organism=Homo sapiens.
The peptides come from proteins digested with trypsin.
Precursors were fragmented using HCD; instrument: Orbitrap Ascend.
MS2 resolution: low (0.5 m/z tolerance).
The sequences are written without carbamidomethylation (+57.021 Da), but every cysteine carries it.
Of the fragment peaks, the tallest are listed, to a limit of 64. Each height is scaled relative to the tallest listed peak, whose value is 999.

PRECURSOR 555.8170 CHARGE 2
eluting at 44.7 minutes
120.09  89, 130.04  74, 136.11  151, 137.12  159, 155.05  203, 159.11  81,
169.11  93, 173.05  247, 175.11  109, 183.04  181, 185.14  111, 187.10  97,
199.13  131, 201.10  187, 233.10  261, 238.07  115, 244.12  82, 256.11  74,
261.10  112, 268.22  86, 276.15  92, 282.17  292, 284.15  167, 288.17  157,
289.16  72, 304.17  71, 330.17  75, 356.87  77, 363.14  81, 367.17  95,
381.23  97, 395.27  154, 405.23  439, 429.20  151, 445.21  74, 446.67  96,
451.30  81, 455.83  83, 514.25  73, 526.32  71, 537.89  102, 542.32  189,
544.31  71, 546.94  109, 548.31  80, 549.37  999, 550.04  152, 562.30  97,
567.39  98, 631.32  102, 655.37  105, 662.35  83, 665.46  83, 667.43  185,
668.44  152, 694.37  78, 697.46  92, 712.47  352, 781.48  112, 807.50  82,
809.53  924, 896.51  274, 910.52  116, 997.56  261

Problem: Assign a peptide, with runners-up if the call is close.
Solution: EATPYPALIK(+8)
Match probability: 0.99

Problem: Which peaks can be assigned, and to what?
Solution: {"549.37": "y5", "809.53": "y7", "405.23": "y7++", "712.47": "y6", "173.05": "a2", "155.05": "y1", "201.10": "b2", "183.04": "b2-H2O", "284.15": "b3-H2O", "137.12": "y1-H2O", "136.11": "imm. Y", "910.52": "y8", "546.94": "p-H2O++", "631.32": "a6", "562.30": "b5", "381.23": "b4-H2O or y3", "268.22": "y2", "455.83": "y8++", "694.37": "y6-H2O", "356.87": "y6++", "544.31": "b5-H2O"}

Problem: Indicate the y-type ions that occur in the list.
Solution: y1, y2, y5, y6, y7 and y8.

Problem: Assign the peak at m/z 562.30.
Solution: The peak at m/z 562.30 comes from b5, that is, the first 5 residues (EATPY), charge 1+.

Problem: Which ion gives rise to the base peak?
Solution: You are looking at y5 at m/z 549.37, which corresponds to the last 5 residues (PALIK), charge 1+.